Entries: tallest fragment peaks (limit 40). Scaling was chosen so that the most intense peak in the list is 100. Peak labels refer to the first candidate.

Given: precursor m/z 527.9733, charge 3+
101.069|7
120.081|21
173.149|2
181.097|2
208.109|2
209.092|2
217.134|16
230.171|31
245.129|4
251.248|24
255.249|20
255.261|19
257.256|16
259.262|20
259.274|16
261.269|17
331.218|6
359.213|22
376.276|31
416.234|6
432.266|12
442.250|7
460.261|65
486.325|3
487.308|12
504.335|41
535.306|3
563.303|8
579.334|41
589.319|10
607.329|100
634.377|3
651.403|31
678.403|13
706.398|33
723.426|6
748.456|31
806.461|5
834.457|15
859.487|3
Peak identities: {"y1 +K(+229.16)": 376.276, "y2 +Q": 504.335, "y3 +F": 651.403, "y4 +P": 748.456, "b1 +(+229.16)-E": 359.213, "b2 +T": 460.261, "b3 +F": 607.329, "b4 +V": 706.398, "b5 +Q": 834.457, "y2-H2O": 486.325, "y2-NH3": 487.308, "y3-NH3": 634.377, "y5-NH3": 859.487, "b2-H2O": 442.250, "b3-H2O": 589.319, "a1": 331.218, "a2": 432.266, "a3": 579.334, "a4": 678.403, "a5": 806.461, "int PF-CO": 217.134, "int PF": 245.129, "immonium Q": 101.069, "immonium F": 120.081, "intact tag": 230.171}
Proposed sequence: (+229.16)-ETFVQPFQK(+229.16) (confidence 0.99)
Modified residues: a TMT 6/10/11-plex tag on the N-terminus and a TMT 6/10/11-plex tag on K9
Elemental formula: C69[13C]8H118N14[15N]2O19
Calculated mass: 1580.8968 Da
Precursor mass error: +0.8 ppm
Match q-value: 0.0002
Taxon: Mytilus galloprovincialis
Observed mass: 1580.898 Da
Stretches of unproven order: none

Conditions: Biological source: Mytilus galloprovincialis. Experimental condition: material: oocytes; multiplexed conditions: seawater control, DMSO 1.5 M, ethylene glycol 1.5 M, each cryoprotectant with flash freezing or monitored slow freezing; fraction: 6. Peptides were generated by digestion with trypsin. Recorded on LTQ Orbitrap Elite.